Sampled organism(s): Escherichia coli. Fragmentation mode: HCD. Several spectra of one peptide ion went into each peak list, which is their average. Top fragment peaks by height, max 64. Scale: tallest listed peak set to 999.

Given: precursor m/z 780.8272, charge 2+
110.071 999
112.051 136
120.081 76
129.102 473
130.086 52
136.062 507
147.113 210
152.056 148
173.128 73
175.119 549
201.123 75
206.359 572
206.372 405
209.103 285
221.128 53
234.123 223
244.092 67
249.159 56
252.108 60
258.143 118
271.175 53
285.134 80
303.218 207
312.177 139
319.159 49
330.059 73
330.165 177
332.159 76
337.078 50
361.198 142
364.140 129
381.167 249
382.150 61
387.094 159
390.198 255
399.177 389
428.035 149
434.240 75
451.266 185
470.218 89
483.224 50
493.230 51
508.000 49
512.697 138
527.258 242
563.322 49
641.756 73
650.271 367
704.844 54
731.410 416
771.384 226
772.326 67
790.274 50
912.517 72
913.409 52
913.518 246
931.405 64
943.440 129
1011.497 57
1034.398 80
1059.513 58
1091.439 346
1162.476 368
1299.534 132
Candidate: NFHAC[Carbamidomethyl]C[Carbamidomethyl]PFHNEK
Match confidence: very strong, 99%
Competing matches: none found
Mods: carbamidomethylation on C5 and carbamidomethylation on C6
Theoretical neutral mass: 1559.6398 Da
Share of listed intensity explained: 50%
From protein: DNA primase (dnaG, P0ABS5)
Taxon: Escherichia coli
Order not shown by the fragments: N1-F2, P7-F8, N10-E11
Peaks accounted for:
ion	m/z
imm(H)	110.07
imm(F)	120.08
y1-18	129.10
y1-17	130.09
y1	147.11
int HA	209.10
a2	234.12
int NE	244.09
int HN	252.11
y2-18	258.14
int FH	285.13
b3-18	381.17
b3-17	382.15
y3	390.20
b3	399.18
b4	470.22
y4	527.26
y10-17(2+)	641.76
y10(2+)	650.27
y6	771.38
b6	790.27
y7	931.41
b8	1034.40
y8	1091.44
y9	1162.48
y10	1299.53